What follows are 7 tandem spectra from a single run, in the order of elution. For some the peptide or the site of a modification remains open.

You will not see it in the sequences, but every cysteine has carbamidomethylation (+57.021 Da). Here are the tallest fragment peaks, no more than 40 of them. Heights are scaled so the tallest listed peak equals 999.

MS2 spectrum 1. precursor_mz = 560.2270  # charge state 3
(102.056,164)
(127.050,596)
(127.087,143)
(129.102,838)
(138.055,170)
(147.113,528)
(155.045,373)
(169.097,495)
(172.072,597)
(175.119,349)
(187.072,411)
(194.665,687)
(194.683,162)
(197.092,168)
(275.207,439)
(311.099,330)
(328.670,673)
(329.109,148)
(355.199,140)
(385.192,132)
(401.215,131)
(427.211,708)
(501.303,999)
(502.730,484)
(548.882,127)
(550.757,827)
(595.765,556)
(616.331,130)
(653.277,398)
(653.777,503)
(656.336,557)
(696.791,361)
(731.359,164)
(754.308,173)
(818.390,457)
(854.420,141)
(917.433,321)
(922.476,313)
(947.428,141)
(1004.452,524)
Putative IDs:
  GNDSDGEGESDDPEKK (almost certain)
Intensity explained: 54% | Stretches of unproven order: G1-N2, G6-E7, P13-E14
Fragment ions: 147.11 [y1] | 275.21 [y2] | 501.30 [y4] | 616.33 [y5] | 731.36 [y6] | 818.39 [y7] | 947.43 [y8] | 1004.45 [y9] | 502.73 [y9^2+] | 595.77 [y11^2+] | 653.28 [y12^2+] | 696.79 [y13^2+] | 754.31 [y14^2+] | 172.07 [b2] | 129.10 [y1-18] | 155.05 [b2-17] | 187.07 [int. GE] | 355.20 [int. PEK] | 102.06 [imm E] | 653.78 [y12^2+ isotope]

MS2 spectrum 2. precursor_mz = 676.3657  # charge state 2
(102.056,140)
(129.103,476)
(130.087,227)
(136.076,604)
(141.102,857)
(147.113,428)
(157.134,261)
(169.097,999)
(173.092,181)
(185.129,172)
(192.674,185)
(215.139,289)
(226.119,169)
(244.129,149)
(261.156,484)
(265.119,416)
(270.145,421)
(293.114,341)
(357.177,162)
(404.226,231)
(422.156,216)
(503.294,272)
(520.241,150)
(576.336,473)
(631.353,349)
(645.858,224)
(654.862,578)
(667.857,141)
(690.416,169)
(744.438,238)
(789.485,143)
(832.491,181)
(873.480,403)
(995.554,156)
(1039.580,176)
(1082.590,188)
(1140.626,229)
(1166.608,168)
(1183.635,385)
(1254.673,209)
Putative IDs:
  PATSYVR[Deamidated]TTINK (more likely than not)
  PATSYVRTTIN[Deamidated]K (less likely)
Fragment ions for the first candidate: 147.11 [y1] | 261.16 [y2] | 576.34 [y5] | 832.49 [y7] | 995.55 [y8] | 1082.59 [y9] | 1183.64 [y10] | 1254.67 [y11] | 169.10 [b2] | 270.15 [b3] | 357.18 [b4] | 520.24 [b5] | 129.10 [y1-18] | 130.09 [y1-17] | 244.13 [y2-17] | 1166.61 [y10-17] | 141.10 [a2] | 667.86 [p-17^2+] | 173.09 [int. AT] | 215.14 [int. TI] | 136.08 [imm Y]

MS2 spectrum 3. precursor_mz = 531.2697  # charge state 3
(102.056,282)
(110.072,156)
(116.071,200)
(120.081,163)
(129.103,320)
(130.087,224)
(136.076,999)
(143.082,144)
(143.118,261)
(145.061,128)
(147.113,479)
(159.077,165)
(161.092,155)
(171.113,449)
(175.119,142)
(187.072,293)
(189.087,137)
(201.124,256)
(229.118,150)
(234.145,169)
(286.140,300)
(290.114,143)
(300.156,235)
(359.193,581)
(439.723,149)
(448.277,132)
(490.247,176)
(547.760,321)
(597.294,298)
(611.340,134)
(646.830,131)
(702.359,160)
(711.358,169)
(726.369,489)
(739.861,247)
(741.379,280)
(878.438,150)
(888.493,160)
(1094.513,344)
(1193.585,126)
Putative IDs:
  LGEVVN[Deamidated]THGPVEPDK (almost certain)
Intensity explained: 64% | Stretches of unproven order: G9-E12, P13-D14
Fragment ions: 147.11 [y1] | 359.19 [y3] | 741.38 [y7] | 878.44 [y8] | 439.72 [y8^2+] | 490.25 [y9^2+] | 1094.51 [y10] | 547.76 [y10^2+] | 1193.59 [y11] | 597.29 [y11^2+] | 646.83 [y12^2+] | 739.86 [y14^2+] | 171.11 [b2] | 300.16 [b3] | 129.10 [y1-18] | 130.09 [y1-17] | 143.12 [a2] | 159.08 [int. GE-28] | 187.07 [int. GE] | 201.12 [int. EV-28] | 229.12 [int. EV] | 286.14 [int. GEV] | 102.06 [imm E] | 110.07 [imm H]

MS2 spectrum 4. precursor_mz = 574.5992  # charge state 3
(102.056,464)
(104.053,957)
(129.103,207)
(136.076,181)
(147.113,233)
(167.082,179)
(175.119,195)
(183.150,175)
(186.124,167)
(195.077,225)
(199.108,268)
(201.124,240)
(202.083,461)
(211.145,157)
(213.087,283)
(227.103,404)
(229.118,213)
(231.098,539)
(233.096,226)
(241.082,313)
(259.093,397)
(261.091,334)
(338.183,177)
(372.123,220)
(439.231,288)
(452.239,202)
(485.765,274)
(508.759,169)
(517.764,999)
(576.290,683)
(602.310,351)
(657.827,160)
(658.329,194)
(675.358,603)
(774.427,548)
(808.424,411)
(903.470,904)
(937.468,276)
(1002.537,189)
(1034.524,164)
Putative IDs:
  EEMQ[Deamidated]SNVEVVHTYR (highly likely)
Intensity explained: 66% | Stretches of unproven order: M3-Q4, S5-N6
Fragment ions: 175.12 [y1] | 338.18 [y2] | 439.23 [y3] | 576.29 [y4] | 675.36 [y5] | 774.43 [y6] | 903.47 [y7] | 452.24 [y7^2+] | 1002.54 [y8] | 602.31 [y10^2+] | 259.09 [b2] | 658.33 [y5-17] | 657.83 [y11-18^2+] | 241.08 [b2-18] | 372.12 [b3-18] | 102.06 [a1] | 231.10 [a2] | 201.12 [int. VE-28] | 202.08 [int. SN] | 229.12 [int. VE] | 233.10 [int. EM-28] | 261.09 [int. EM] | 104.05 [imm M] | 136.08 [imm Y]

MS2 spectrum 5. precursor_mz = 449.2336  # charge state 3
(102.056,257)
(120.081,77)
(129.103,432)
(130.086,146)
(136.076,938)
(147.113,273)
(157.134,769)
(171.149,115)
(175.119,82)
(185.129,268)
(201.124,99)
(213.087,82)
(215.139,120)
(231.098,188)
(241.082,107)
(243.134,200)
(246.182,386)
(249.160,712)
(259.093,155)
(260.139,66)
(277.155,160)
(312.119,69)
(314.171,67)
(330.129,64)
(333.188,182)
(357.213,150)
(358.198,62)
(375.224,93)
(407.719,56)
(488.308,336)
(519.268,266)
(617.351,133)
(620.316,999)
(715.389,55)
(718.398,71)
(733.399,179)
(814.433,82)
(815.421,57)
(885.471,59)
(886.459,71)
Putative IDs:
  ALEEANTELEVK (almost certain)
Intensity explained: 45% | Stretches of unproven order: A1-L2, E4-N6
Fragment ions: 147.11 [y1] | 246.18 [y2] | 375.22 [y3] | 488.31 [y4] | 617.35 [y5] | 718.40 [y6] | 185.13 [b2] | 314.17 [b3] | 129.10 [y1-18] | 130.09 [y1-17] | 357.21 [y3-18] | 358.20 [y3-17] | 814.43 [y7-18] | 815.42 [y7-17] | 407.72 [y7-18^2+] | 885.47 [y8-18] | 886.46 [y8-17] | 157.13 [a2] | 312.12 [int. EEA-18] | 330.13 [int. EEA] | 102.06 [imm E]

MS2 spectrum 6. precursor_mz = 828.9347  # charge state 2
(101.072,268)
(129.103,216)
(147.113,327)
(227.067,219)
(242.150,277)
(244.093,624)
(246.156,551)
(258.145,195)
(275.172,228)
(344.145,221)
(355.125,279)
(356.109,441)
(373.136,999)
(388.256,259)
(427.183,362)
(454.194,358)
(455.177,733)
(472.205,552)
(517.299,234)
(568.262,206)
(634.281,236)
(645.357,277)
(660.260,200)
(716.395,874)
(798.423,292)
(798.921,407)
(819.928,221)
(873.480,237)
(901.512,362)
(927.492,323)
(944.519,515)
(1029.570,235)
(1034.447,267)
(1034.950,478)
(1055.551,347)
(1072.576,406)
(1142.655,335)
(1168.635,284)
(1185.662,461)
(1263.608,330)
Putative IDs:
  QDEVLQAR[Deamidated]AQELQK (almost certain)
Intensity explained: 72% | Stretches of unproven order: Q1-D2
Fragment ions: 147.11 [y1] | 275.17 [y2] | 388.26 [y3] | 517.30 [y4] | 645.36 [y5] | 716.40 [y6] | 873.48 [y7] | 944.52 [y8] | 1072.58 [y9] | 1185.66 [y10] | 244.09 [b2] | 373.14 [b3] | 472.21 [b4] | 129.10 [y1-18] | 258.15 [y2-17] | 927.49 [y8-17] | 1055.55 [y9-17] | 1168.64 [y10-17] | 227.07 [b2-17] | 355.13 [b3-18] | 356.11 [b3-17] | 454.19 [b4-18] | 455.18 [b4-17] | 568.26 [b5-17] | 101.07 [a1] | 819.93 [p-18^2+] | 242.15 [int. LQ] | 344.15 [int. DEV]

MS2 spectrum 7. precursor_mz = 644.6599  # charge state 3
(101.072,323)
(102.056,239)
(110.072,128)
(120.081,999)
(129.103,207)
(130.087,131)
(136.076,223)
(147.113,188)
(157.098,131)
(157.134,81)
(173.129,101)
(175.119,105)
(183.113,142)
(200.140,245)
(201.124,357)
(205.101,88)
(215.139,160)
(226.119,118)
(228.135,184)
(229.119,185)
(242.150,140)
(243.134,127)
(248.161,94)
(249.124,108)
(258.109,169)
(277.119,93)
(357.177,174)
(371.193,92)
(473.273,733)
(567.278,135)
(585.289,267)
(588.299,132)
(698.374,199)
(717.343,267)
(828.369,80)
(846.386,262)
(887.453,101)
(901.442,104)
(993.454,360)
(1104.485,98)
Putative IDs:
  EVVQEILQFQ[Deamidated]EDPQTK (almost certain)
Intensity explained: 82% | Stretches of unproven order: E1-V2, V3-E5, L7-Q8, P13-Q14
Fragment ions: 147.11 [y1] | 248.16 [y2] | 473.27 [y4] | 588.30 [y5] | 717.34 [y6] | 846.39 [y7] | 993.45 [y8] | 229.12 [b2] | 585.29 [b5] | 698.37 [b6] | 129.10 [y1-18] | 130.09 [y1-17] | 228.14 [y4-18^2+] | 828.37 [y7-18] | 1104.49 [y9-17] | 567.28 [b5-18] | 102.06 [a1] | 201.12 [a2] | 215.14 [int. EI-28] | 226.12 [int. PQ] | 242.15 [int. LQ] | 243.13 [int. EI] | 249.12 [int. FQ[Deamidated]-28] | 258.11 [int. QE] | 277.12 [int. FQ[Deamidated]] | 357.18 [int. VQE] | 371.19 [int. QEI] | 101.07 [imm Q] | 120.08 [imm F]

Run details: Source species: Homo sapiens. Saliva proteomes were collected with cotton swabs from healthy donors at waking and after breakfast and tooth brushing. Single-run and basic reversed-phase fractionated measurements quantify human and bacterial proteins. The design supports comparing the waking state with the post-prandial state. Recorded for this sample: material: saliva; clinical group: healthy; fraction: 7. Digestion of the proteins employed trypsin. For these spectra the fragmentation method was HCD.